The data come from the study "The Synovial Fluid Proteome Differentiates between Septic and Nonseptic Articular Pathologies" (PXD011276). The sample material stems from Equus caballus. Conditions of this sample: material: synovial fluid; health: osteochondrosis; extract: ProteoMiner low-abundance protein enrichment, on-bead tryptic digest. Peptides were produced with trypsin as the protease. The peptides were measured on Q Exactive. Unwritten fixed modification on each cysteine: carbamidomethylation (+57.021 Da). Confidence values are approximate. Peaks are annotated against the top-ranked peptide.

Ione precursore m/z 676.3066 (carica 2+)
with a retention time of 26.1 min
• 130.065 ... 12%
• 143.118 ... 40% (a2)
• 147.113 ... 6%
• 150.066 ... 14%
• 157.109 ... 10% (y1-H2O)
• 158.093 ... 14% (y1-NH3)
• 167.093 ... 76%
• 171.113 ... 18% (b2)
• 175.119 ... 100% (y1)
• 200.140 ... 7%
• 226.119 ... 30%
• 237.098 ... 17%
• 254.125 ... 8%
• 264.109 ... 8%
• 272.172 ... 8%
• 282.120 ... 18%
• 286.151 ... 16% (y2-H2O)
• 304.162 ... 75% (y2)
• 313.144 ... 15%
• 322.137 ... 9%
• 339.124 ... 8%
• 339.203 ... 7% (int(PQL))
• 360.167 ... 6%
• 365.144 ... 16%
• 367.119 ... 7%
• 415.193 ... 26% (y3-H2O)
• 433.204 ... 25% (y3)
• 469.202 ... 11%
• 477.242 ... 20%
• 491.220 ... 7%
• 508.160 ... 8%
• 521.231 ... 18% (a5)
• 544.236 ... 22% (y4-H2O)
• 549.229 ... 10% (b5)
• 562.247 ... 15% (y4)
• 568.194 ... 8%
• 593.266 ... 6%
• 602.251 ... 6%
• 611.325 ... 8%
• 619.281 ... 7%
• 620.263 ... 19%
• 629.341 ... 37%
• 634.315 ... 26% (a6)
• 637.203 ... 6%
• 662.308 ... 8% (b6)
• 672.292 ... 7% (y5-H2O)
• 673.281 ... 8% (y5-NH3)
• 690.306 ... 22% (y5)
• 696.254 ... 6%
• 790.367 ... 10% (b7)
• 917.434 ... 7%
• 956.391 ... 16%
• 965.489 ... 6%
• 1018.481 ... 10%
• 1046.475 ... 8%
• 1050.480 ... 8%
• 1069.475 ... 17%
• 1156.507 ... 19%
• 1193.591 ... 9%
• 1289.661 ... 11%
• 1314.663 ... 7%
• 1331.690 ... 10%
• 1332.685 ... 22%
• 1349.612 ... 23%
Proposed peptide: AVEPQLQEEER plus an aluminium ion in place of three protons (+23.958 Da), site not determined
Conf.: 90%
Protein's organism: Equus caballus | Neutral mass: 1350.599 Da